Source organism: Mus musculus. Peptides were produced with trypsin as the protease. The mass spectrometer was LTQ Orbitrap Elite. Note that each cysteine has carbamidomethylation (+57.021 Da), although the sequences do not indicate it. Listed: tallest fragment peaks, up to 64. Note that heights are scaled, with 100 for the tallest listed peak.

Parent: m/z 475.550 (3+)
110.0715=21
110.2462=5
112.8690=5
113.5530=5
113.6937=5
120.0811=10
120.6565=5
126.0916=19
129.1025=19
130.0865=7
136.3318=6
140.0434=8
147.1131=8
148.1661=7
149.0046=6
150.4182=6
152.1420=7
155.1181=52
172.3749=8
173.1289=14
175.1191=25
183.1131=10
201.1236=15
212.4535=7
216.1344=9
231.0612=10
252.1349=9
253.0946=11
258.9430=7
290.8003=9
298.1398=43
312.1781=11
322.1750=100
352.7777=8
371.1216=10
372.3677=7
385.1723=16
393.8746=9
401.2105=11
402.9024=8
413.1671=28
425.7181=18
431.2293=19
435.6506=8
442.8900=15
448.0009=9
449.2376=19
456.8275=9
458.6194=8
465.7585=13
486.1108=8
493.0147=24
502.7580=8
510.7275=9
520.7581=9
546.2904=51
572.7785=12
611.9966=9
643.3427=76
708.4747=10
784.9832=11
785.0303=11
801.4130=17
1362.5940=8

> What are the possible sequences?
S[Phospho]LDDLSAPPHHR
Probability: 0.99
Other contenders: none in contention

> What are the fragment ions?
175.12  y1
312.18  y2
449.24  y3
546.29  y4
643.34  y5
322.18  y5^2
801.41  y7
401.21  y7^2
572.78  y10^2
431.23  y3-18
183.11  b2-98
298.14  b3-98
413.17  b4-98
253.09  a2
442.89  p-98^3
173.13  LS-28 internal
201.12  LS internal
231.06  DD internal
110.07  imm. H